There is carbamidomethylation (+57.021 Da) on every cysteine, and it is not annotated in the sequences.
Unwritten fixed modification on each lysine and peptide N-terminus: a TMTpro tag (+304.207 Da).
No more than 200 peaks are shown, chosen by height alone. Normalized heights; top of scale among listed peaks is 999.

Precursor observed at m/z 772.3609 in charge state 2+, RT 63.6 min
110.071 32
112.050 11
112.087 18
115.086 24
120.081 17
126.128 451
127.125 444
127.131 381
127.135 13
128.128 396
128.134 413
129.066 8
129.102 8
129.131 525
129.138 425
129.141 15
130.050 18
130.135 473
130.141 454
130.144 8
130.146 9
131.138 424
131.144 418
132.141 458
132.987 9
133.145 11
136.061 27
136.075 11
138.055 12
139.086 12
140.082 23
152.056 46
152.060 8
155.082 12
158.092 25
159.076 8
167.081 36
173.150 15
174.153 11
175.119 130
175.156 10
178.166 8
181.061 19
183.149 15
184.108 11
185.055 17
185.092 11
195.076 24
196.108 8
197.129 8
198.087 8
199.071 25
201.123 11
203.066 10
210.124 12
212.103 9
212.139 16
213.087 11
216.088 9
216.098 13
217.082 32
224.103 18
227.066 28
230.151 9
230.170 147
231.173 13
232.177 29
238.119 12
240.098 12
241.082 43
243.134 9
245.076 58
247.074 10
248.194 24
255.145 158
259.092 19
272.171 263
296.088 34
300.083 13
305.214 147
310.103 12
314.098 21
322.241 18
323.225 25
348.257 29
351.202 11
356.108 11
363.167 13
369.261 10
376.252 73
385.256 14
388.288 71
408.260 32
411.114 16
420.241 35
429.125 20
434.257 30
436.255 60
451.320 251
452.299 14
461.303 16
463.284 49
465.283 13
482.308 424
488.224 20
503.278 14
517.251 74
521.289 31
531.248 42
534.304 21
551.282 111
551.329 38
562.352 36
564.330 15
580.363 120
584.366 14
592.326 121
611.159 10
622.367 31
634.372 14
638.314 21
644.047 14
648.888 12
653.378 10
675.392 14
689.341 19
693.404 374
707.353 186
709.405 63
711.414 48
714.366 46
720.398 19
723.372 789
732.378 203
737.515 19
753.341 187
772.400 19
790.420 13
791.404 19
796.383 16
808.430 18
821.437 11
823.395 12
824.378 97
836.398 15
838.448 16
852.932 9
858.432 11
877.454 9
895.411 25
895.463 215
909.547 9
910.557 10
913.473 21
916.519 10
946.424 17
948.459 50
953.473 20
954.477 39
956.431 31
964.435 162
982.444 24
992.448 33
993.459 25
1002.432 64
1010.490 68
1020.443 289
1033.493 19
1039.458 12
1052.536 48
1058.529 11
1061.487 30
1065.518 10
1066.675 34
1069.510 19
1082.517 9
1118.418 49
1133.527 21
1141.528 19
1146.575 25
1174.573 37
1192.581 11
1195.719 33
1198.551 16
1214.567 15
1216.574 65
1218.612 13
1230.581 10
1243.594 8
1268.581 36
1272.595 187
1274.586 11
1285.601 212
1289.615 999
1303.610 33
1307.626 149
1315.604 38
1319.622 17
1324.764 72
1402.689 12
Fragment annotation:
y1 +R: 175.12
y2 +P: 272.17
y3 +L: 385.26
y4 +P: 482.31
b1 +M: 436.26
b2 +D: 551.28
b3 +S: 638.31
b4 +D: 753.34
b5 +A: 824.38
b6 +A: 895.41
y1-NH3: 158.09
y2-NH3: 255.15
y4-NH3: 465.28
y5-H3PO4: 551.33
y6-H3PO4: 622.37
y7-H3PO4: 693.40
y8-H3PO4: 808.43
y9-H3PO4: 895.46
y10-H3PO4: 1010.49
b7-H3PO4: 964.44
b8-H3PO4: 1061.49
b9-H3PO4: 1174.57
a1: 408.26
a5: 796.38
precursor-H3PO4(2+): 723.37
Imm-R-NH3: 112.09
tag ion: 305.21
reporter: 126.13
reporter: 127.13
reporter: 127.13
reporter: 127.14
reporter: 128.13
reporter: 128.13
reporter: 129.13
reporter: 129.14
reporter: 129.14
reporter: 130.14
reporter: 130.14
reporter: 130.14
reporter: 130.15
reporter: 131.14
reporter: 131.14
reporter: 132.14
reporter: 133.15
Matches:
1. MDSDAAS(+79.97)PLPR (near certain, 99%)
Mods: phosphorylation on S7
Error: -0.1 ppm
Matched intensity: 59%
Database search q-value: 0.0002
Protein's organism: Mus musculus
Neutral mass: 1542.707 Da
Stretches of unproven order: none

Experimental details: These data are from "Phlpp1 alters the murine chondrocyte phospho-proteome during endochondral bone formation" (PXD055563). The biological material was derived from Mus musculus. Experimental condition: material: chondrocytes; extract: phosphopeptide enriched (Fe-NTA); fraction: 09. The proteins had been digested by trypsin. The instrument in this experiment was Orbitrap Fusion Lumos.